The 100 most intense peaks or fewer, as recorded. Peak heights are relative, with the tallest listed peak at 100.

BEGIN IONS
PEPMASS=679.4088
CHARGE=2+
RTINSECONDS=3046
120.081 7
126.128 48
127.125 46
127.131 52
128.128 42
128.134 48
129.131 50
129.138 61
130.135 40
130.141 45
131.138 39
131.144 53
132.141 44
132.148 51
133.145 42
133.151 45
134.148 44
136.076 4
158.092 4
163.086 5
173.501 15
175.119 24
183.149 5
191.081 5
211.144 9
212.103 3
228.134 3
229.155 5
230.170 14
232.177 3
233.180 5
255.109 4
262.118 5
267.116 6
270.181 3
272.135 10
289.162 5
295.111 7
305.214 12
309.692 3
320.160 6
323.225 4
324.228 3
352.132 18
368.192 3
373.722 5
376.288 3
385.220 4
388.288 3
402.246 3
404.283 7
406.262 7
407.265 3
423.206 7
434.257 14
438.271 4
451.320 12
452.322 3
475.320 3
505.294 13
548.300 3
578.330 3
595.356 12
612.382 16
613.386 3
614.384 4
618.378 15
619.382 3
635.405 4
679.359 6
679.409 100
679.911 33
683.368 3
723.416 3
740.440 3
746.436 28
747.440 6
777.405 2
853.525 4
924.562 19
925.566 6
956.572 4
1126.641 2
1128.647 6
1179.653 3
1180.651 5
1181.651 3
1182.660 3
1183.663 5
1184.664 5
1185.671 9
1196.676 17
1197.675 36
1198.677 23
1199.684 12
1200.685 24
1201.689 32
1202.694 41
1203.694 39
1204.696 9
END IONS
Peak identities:
mz,ion
126.128,reporter
127.125,reporter
127.131,reporter
128.128,reporter
128.134,reporter
129.131,reporter
129.138,reporter
130.135,reporter
130.141,reporter
131.138,reporter
131.144,reporter
132.141,reporter
132.148,reporter
133.145,reporter
133.151,reporter
134.148,reporter
158.092,y1-NH3
175.119,y1
272.135,y2-NH3
289.162,y2
305.214,tag ion
324.228,internal-PLI
385.220,y3-NH3
402.246,y3
406.262,a1
407.265,a1 isotope
434.257,b1
438.271,internal-PLIN
505.294,b2
595.356,y5-NH3
612.382,y5
613.386,y5 isotope
618.378,b3
619.382,b3 isotope
679.409,precursor^2
679.911,precursor^2 isotope
723.416,y6-NH3
740.440,y6
746.436,b4
747.440,b4 isotope
853.525,y7
924.562,y8
925.566,y8 isotope
956.572,b6
ID: [+304.2071]-EALQPLINR, confident, 99%
Formula: C54[13C]7H105N15[15N]2O17 | Calculated monoisotopic mass: 1356.8050 Da | Bond coverage: 7 of 8 | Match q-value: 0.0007 | From protein: Dedicator of cytokinesis 7 (Dock7, A0A8I6ACL2) | Position in protein: 2094-2102 | Species: Rattus norvegicus | Observed mass: 1356.803 Da

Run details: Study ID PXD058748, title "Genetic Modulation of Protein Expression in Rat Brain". This sample is of Rattus norvegicus origin. Recorded for this sample: material: whole brain. Protein digestion was performed with trypsin. Instrument: Orbitrap Fusion; fragmentation: HCD.